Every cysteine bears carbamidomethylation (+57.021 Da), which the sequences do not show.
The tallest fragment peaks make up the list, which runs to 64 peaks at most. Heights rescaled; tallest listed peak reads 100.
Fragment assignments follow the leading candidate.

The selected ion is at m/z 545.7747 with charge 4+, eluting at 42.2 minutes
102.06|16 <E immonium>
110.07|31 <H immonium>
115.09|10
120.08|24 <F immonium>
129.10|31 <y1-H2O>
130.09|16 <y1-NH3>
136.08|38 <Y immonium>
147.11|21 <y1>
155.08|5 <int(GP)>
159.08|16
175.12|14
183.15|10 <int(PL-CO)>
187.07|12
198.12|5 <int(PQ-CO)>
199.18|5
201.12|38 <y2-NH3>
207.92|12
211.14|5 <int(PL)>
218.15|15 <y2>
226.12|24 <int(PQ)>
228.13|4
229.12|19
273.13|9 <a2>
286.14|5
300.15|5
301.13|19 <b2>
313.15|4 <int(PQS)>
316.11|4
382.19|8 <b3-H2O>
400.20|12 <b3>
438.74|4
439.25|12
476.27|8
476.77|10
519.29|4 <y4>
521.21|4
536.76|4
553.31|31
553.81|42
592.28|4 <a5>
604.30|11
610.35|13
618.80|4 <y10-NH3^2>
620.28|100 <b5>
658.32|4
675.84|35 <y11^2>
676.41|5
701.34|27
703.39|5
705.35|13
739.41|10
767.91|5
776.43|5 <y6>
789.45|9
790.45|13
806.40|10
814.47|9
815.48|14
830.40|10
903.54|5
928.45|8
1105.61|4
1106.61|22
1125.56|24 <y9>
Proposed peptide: HYVYGPLPQSFDKEW(ox)VAK
Probability correct: 0.75
Precursor neutral mass: 2179.070 Da

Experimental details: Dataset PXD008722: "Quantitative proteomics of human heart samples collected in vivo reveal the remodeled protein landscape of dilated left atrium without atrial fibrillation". The sample under study is from Homo sapiens. Sample details: material: right atrium biopsy; clinical group: mitral valve regurgitation; fraction: 2. The peptides come from proteins digested with trypsin. Which instrument and fragmentation? Q Exactive and HCD.